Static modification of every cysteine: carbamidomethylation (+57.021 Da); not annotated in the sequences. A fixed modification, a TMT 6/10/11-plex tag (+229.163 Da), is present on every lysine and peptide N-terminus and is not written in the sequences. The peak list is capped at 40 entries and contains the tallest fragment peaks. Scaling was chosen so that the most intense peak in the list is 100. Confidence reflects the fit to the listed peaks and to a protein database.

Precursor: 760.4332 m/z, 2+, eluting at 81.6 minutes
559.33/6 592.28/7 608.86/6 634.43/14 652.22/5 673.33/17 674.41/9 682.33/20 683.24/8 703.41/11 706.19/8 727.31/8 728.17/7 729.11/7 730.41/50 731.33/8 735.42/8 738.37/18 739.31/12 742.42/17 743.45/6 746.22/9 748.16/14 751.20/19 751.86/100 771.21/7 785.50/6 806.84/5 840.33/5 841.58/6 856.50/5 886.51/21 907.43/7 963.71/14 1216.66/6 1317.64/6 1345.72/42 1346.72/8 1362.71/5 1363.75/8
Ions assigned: 634.43 = b3, 673.33 = b10(2+), 703.41 = a4, 751.86 = prec-18(2+), 785.50 = b5-17, 856.50 = b6-17, 886.51 = y8, 1216.66 = b9, 1345.72 = b10, 1346.72 = b10 iso1
Suggested sequence: TFRPAAMLVER
Est. probability: 0.95
Mods: only the fixed ones | Elemental formula: C65[13C]4H115N18[15N]O17S | Precursor error: -1.7 ppm | Bond coverage: 3 of 10 | Neutral mass: 1518.852 Da

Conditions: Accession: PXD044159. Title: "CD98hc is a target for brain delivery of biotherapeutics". The sample comes from Homo sapiens. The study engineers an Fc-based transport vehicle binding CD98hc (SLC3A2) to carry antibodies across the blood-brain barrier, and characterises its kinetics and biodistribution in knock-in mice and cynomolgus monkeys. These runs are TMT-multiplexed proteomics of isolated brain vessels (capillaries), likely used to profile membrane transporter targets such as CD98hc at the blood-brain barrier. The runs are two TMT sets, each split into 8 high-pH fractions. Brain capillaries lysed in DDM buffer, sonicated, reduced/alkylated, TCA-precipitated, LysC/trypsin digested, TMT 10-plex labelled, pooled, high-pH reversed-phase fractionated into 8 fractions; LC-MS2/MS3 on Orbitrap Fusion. The proteins underwent trypsin digestion. The mass spectrometer used was Orbitrap Fusion, with CID as the fragmentation method. Expect fragment mass errors of up to 0.5 m/z.